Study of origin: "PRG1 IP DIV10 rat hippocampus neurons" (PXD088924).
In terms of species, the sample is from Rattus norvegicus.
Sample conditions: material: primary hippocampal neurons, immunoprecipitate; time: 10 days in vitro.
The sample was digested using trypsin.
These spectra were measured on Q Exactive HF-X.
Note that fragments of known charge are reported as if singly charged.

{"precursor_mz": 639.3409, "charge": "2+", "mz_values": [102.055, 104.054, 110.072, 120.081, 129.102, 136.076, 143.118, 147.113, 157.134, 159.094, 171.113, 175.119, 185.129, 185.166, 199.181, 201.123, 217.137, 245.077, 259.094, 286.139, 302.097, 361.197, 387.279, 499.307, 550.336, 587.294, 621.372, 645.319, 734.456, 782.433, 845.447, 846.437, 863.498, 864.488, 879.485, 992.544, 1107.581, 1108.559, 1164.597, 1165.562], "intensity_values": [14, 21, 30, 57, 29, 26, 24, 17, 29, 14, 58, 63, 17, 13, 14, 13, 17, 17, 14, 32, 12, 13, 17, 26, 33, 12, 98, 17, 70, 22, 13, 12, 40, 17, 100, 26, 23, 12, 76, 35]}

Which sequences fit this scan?
1) IGDEEIAYLVR	99%

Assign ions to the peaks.
102.055  imm(E)
136.076  imm(Y)
143.118  a2+
157.134  internal IA-CO
171.113  b2+
175.119  y1+
185.129  internal IA
245.077  internal DE
259.094  internal EE
286.139  b3+
302.097  internal GDE
550.336  y4+
621.372  y5+
734.456  y6+
863.498  y7+
992.544  y8+
1107.581  y9+
1164.597  y10+

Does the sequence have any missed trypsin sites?
None were missed.

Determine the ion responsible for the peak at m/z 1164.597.
The peak at m/z 1164.597 belongs to y10+, i.e. the last 10 residues (GDEEIAYLVR), charge 1+.